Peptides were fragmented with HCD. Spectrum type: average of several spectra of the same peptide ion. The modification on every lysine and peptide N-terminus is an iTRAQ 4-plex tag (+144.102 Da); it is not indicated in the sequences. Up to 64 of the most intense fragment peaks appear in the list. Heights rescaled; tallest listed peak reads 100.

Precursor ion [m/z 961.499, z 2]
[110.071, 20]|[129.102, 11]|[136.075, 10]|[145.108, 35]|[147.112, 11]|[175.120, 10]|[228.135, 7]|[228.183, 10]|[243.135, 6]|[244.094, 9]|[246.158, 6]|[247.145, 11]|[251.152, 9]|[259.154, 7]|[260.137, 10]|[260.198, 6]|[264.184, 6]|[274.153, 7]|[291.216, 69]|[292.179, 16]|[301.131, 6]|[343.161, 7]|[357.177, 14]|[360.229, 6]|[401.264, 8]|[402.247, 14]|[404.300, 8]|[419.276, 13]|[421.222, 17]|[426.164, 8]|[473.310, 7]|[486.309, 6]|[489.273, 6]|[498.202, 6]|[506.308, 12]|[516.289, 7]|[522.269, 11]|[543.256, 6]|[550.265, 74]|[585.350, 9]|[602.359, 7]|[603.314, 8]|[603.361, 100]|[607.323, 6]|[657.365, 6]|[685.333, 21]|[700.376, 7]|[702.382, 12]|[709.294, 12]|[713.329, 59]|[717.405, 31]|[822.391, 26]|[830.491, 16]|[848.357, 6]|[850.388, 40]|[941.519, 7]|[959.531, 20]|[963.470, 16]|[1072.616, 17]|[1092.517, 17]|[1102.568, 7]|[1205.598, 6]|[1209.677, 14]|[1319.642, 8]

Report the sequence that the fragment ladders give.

In neutral form, the 2+ precursor at m/z 961.499 has a mass of 1920.983 Da.

y series from the C-terminal end, starting value H2O + H+ (19.018):
y1 291.216: +272.198 = K(+144.10)
y2 419.276: +128.060 = Q
y3 506.308: +87.032 = S
y4 603.361: +97.053 = P
y5 717.405: +114.044 = N
y6 830.491: +113.086 = L/I
y7 959.531: +129.040 = E
y8 1072.616: +113.085 = L/I
y9 1209.677: +137.061 = H
Intact peptide (MH+) less the final y ion: 712.31 = an open gap

b-ion series, N-terminus onward, starting at 1.007 (a proton):
b1 292.179: +291.172 = F with the terminal +144.10
b2 421.222: +129.043 = E
b3 550.265: +129.043 = E
b4 713.329: +163.064 = Y
b5 850.388: +137.059 = H
b6 963.470: +113.082 = L/I
b7 1092.517: +129.047 = E
b8 1205.598: +113.081 = L/I
b9 1319.642: +114.044 = N

It matches FEEYHLELNPSQK, which is 1920.983 Da by calculation. The mass differences alone cannot distinguish L from I.

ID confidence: 0.99
Interpreted peaks: Imm-H at 110.071, Imm-Y at 136.075, whole tag at 145.108, internal LN at 228.135, internal LE at 243.135, internal HL at 251.152, a1 at 264.184, y1 at 291.216, b1 at 292.179, internal YH at 301.131, internal ELN at 357.177, y2-H2O at 401.264, y2-NH3 at 402.247, y2 at 419.276, b2 at 421.222, y3 at 506.308, a3 at 522.269, internal EYHL at 543.256, b3 at 550.265, y4-H2O at 585.350, y4 at 603.361, a4 at 685.333, y5-NH3 at 700.376, b4 at 713.329, y5 at 717.405, a5 at 822.391, y6 at 830.491, b5 at 850.388, y7-H2O at 941.519, y7 at 959.531, b6 at 963.470, y8 at 1072.616, b7 at 1092.517, b8 at 1205.598, y9 at 1209.677, b9 at 1319.642